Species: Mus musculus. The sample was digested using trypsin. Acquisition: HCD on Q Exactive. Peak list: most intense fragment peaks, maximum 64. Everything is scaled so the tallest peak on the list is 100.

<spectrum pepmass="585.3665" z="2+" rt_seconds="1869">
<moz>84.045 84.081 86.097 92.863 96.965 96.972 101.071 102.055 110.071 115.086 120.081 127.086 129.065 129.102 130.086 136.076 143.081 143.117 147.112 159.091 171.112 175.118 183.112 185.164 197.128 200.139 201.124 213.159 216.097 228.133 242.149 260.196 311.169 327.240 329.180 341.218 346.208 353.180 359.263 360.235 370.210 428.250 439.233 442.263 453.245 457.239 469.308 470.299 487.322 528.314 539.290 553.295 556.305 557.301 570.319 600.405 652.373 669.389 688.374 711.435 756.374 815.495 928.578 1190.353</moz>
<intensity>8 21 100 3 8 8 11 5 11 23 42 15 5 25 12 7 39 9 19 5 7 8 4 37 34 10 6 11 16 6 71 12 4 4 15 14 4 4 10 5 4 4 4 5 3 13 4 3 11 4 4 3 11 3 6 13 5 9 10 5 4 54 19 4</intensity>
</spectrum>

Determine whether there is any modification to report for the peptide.
Modifications to report: none.

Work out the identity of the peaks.
84.045 immonium Q-NH3
84.081 immonium K-NH3
86.097 immonium L/I
101.071 immonium Q
115.086 a(2)
129.102 y(1)-H2O
130.086 y(1)-NH3
143.081 b(2)
143.117 internal AV-CO
147.112 y(1)
171.112 internal AV
183.112 internal IS-H2O
185.164 internal VI-CO
200.139 internal QV-CO
201.124 internal IS
213.159 internal VI
216.097 internal SQ
228.133 internal QV
242.149 b(3)
260.196 y(2)
311.169 internal ISQ-H2O
329.180 internal ISQ
341.218 internal LQV
359.263 y(3)
370.210 internal QLQ
428.250 internal VISQ
442.263 b(5)
457.239 internal SQLQ
469.308 y(4)-H2O
470.299 y(4)-NH3
487.322 y(4)
553.295 b(6)-NH3
570.319 b(6)
600.405 y(5)
711.435 y(6)-NH3
815.495 y(7)
928.578 y(8)

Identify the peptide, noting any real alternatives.
  AAVISQLQVLK, 99%

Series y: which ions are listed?
y1, y2, y3, y4, y5, y7 and y8.